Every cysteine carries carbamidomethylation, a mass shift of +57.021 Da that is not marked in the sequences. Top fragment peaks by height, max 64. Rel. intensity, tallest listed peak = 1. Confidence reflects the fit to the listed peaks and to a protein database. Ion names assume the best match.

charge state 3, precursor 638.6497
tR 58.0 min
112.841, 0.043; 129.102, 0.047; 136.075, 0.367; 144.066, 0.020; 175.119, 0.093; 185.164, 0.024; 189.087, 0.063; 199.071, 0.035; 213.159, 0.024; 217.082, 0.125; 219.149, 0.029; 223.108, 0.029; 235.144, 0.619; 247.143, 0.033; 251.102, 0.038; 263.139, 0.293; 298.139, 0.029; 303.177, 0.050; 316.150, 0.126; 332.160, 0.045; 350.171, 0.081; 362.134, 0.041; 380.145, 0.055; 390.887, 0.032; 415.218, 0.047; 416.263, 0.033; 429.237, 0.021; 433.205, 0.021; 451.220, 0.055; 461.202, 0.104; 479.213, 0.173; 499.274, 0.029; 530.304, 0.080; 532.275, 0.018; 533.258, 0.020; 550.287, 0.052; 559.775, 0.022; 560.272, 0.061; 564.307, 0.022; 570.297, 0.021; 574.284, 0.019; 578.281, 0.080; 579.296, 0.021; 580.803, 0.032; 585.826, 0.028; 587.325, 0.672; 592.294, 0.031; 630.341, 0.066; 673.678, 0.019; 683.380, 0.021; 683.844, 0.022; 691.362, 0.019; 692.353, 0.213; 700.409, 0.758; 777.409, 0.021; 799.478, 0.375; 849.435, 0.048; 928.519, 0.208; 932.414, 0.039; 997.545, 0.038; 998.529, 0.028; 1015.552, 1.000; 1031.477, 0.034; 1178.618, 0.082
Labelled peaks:
175.12: y1
564.31: y4
692.35: y11²⁺
777.41: y13²⁺
849.44: y15²⁺
217.08: b2
570.30: y9-H2O²⁺
683.84: y11-NH3²⁺
199.07: b2-H2O
189.09: a2
Plausible peptides:
#1 DTGSGIPEDKVNHIFER (fair, 80%)
#2 TDVTMM(ox)AYHLRYLQR (speculative, 10%)
Neutral mass: 1912.927 Da
Probable co-eluting peptide: VYSEVIGNIQR/2 at m/z 639.35, with b2 263.14, y2 303.18, b3 350.17, y3 416.26, b4 479.21, y4 530.30, b5 578.28, y5 587.33, b6 691.36, y6 700.41, y7 799.48, y8 928.52, y9 1015.55, y10 1178.62

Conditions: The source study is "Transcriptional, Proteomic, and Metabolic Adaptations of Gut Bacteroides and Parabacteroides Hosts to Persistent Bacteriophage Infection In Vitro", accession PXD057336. Digest: trypsin. The instrument was Orbitrap Exploris 480, and the fragmentation method was HCD.